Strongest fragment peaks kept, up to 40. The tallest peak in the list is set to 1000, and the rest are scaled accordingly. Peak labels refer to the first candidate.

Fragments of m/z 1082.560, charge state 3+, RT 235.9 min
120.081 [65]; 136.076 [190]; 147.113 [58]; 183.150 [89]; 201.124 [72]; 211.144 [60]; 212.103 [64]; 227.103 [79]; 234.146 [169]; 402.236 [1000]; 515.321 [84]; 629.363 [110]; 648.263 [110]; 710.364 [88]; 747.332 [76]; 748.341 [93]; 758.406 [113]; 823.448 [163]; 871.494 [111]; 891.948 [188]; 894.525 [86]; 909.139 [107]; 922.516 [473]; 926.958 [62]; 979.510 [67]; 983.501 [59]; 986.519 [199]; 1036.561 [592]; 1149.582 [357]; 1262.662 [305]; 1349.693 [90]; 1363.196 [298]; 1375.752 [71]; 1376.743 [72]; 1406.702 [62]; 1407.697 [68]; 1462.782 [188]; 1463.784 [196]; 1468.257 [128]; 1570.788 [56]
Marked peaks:
* 120.081 = Imm-F
* 136.076 = Imm-Y
* 147.113 = y1
* 183.150 = internal LP-CO
* 201.124 = internal SL
* 211.144 = internal LP
* 212.103 = internal NP
* 227.103 = internal PE
* 234.146 = y2
* 402.236 = y4
* 515.321 = y5
* 629.363 = y6
* 648.263 = internal PESGYN
* 710.364 = b6
* 758.406 = y7
* 823.448 = b7
* 871.494 = y8
* 891.948 = b16++
* 894.525 = a8
* 922.516 = b8
* 926.958 = b17-NH3++
* 983.501 = b18-NH3++
* 986.519 = y9
* 1036.561 = b9
* 1149.582 = y10
* 1262.662 = b11
* 1349.693 = b12
* 1375.752 = y12
* 1406.702 = b13
* 1407.697 = b13 iso1
* 1462.782 = y13
* 1463.784 = y13 iso1
Peptide call: RVYGSFLVNPESGYNVSLLYDLENLPASK selected as M+1 (prob. 90%)
Modifications: none | Theoretical neutral mass: 3243.6452 Da | Intensity explained: 86% | Backbone bonds with an ion: 18 of 28 | Source protein: Actin-related protein 2/3 complex subunit 2 (ARPC2, O15144) | Protein positions: 78-106 | Organism: Homo sapiens | Observed mass: 3244.658 Da (M+1 peak) | Residues whose order the peaks leave open: R1-F6, P10-E11, Y14-V16, P26-A27

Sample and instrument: Derived from Homo sapiens. Sample conditions: material: cells; extract: HLA class I bound peptides (immunoprecipitation); fraction: SCX fraction 3. Spectra were acquired by HCD fragmentation.